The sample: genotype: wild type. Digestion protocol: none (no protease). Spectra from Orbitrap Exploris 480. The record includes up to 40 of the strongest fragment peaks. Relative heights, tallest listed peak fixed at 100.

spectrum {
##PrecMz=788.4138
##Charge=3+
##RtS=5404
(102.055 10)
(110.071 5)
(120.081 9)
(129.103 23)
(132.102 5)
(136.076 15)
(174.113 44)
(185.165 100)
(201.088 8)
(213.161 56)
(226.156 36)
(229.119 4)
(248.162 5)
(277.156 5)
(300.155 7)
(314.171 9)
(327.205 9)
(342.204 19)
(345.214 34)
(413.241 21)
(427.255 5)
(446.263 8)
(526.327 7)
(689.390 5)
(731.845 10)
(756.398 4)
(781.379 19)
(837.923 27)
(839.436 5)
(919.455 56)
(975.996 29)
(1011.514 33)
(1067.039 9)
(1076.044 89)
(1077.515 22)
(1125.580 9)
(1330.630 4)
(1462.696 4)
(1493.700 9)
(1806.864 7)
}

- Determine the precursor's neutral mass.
  The calculation (m/z − 1.00728) × 3 returns 2362.220 Da.

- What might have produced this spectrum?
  {"LVEALYLVC(+57.02)GERGFFYTPKT": "almost certain"}

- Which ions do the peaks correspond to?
  248.162 = y2, 345.214 = y3, 446.263 = y4, 756.398 = y6, 1462.696 = y12, 731.845 = y12²⁺, 781.379 = y13²⁺, 837.923 = y14²⁺, 919.455 = y15²⁺, 975.996 = y16²⁺, 1011.514 = y17²⁺, 1076.044 = y18²⁺, 1125.580 = y19²⁺, 213.161 = b2, 342.204 = b3, 413.241 = b4, 526.327 = b5, 689.390 = b6, 102.055 = y1-H2O, 327.205 = y3-H2O, 1067.039 = y18-H2O²⁺, 185.165 = a2, 201.088 = int. EA, 226.156 = int. PK, 229.119 = int. VE, 277.156 = int. LY, 300.155 = int. VEA, 314.171 = int. EAL, 120.081 = Imm-F, 136.076 = Imm-Y